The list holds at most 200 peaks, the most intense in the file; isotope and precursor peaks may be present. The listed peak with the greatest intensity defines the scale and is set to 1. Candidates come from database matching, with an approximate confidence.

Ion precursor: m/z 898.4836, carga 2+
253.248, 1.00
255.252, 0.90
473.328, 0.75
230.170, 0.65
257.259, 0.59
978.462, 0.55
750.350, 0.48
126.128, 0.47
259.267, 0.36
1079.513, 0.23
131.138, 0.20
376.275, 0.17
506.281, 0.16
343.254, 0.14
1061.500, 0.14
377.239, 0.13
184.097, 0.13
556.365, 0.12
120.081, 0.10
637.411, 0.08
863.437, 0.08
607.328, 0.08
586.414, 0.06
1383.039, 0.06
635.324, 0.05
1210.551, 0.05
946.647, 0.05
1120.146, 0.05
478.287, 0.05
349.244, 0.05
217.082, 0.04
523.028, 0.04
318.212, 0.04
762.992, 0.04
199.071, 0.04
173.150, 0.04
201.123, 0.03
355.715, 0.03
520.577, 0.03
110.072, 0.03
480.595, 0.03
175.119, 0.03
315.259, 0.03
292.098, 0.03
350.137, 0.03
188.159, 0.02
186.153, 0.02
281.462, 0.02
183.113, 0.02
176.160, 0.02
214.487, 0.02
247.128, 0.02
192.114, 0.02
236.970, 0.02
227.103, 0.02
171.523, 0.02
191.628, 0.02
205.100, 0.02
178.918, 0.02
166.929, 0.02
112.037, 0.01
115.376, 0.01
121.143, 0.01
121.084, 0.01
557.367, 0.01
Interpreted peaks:
- 376.275: y1 +K[TMT6plex]
- 473.328: y2 +P
- 586.414: y3 +L
- 377.239: b1 +[TMT6plex]-F
- 506.281: b2 +E
- 635.324: b3 +E
- 750.350: b4 +D
- 863.437: b5 +L
- 978.462: b6 +D
- 1079.513: b7 +T
- 1210.551: b8 +M
- 1061.500: b7-H2O
- 349.244: a1
- 478.287: a2
- 607.328: a3
- 120.081: imm F
- 230.170: tag ion
- 126.128: tag reporter
- 131.138: tag reporter
- 121.084: imm F+i
Possible identities:
1) [TMT6plex]-FEEDLDTMLPK[TMT6plex]	99%
Modifications: a TMT 6/10/11-plex tag on the N-terminus and a TMT 6/10/11-plex tag on K11
Calculated mass: 1794.9479 Da
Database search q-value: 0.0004
Order not shown by the fragments: none

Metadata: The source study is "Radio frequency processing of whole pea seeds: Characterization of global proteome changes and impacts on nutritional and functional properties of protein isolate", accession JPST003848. The sample comes from Lathyrus oleraceus subsp. oleraceus. Protein cleavage by trypsin. The instrument was Q Exactive.